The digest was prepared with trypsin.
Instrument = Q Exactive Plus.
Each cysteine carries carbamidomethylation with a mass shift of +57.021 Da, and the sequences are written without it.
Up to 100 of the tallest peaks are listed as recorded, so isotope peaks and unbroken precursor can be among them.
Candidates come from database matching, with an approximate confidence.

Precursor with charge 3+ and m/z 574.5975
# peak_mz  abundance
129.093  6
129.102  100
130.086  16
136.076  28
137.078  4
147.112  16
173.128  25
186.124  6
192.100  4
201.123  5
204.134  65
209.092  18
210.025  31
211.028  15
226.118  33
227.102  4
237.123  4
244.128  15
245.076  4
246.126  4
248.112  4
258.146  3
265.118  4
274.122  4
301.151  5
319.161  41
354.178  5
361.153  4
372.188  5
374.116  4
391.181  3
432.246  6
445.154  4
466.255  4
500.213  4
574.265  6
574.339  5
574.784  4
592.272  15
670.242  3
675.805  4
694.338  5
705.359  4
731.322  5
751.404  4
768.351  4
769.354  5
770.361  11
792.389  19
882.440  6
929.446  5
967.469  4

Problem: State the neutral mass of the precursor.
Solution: From (m/z − 1.00728) × 3 we get 1720.771 Da.

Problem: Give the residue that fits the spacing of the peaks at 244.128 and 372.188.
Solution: The interval measures 128.060 and matches glutamine (Q), residue mass 128.059.

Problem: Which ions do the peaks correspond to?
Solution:
147.112	y1 +K
204.134	y2 +G
319.161	y3 +N[Deamidated]
432.246	y4 +I
592.272	y5 +C
705.359	y6 +I
792.389	y7 +S
929.446	y8 +H
675.805	y11 2+ +EYE
244.128	b2 +DK
372.188	b3 +Q
129.102	y1-H2O
130.086	y1-NH3
186.124	y2-H2O
301.151	y3-H2O
731.322	y12-NH3 2+
226.118	b2-H2O
227.102	b2-NH3
354.178	b3-H2O
500.213	b8-H2O 2+
173.128	internal-SI-CO
201.123	internal-SI
246.126	internal-IC-CO
274.122	internal-IC
361.153	internal-SIC
136.076	imm. Y
137.078	imm. Y M+1

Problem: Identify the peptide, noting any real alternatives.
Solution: DKQEYEHSICIN[Deamidated]GK 99%

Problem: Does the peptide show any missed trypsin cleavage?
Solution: The number of missed sites is 1: after K2.